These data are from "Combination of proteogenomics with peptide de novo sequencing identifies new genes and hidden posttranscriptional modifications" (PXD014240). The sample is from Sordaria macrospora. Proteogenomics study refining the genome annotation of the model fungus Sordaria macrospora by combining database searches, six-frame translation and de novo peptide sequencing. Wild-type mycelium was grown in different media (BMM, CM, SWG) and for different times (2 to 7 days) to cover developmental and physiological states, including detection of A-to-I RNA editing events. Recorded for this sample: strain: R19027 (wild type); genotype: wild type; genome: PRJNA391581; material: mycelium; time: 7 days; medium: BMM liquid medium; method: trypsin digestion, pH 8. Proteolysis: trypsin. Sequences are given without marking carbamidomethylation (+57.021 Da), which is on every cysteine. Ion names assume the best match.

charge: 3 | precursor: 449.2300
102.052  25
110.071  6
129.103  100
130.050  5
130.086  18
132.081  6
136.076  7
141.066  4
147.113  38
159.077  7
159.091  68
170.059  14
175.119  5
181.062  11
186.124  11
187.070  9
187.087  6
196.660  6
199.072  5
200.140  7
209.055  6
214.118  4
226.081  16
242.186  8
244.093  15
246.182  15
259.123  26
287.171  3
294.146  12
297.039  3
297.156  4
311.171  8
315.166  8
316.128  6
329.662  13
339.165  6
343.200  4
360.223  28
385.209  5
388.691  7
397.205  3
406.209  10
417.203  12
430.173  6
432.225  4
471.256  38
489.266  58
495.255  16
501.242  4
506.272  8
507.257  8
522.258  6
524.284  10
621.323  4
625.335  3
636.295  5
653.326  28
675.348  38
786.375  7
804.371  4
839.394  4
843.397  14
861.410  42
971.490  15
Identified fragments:
mz,ion
147.113,y1 +K
246.182,y2 +V
360.223,y3 +N
489.266,y4 +E
675.348,y5 +W
861.410,y7 +GE
495.255,y8^2+ +K
244.093,b2 +EN
129.103,y1-H2O
130.086,y1-NH3
343.200,y3-NH3
471.256,y4-H2O
329.662,y5-NH3^2+
786.375,y6-H2O
843.397,y7-H2O
971.490,y8-H2O
226.081,b2-H2O
339.165,b3-H2O
524.284,b5-H2O
653.326,b6-H2O
159.077,GE-CO internal
186.124,KG internal
187.070,GE internal
214.118,NV internal
242.186,LK internal
297.156,KGE-H2O internal
315.166,KGE internal
316.128,EW internal
430.173,WEN internal
501.242,KGEW internal
159.091,imm(W)
Candidate: ENLKGEWENVK
Certainty: 99%
Mods: none | Formula: C59H92N16O20 | Matched intensity: 73% | Cleavages seen: 8 of 10 | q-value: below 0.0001 | Protein's organism: Sordaria macrospora | Order not fixed by the main ion series: E1-N2, G5-E6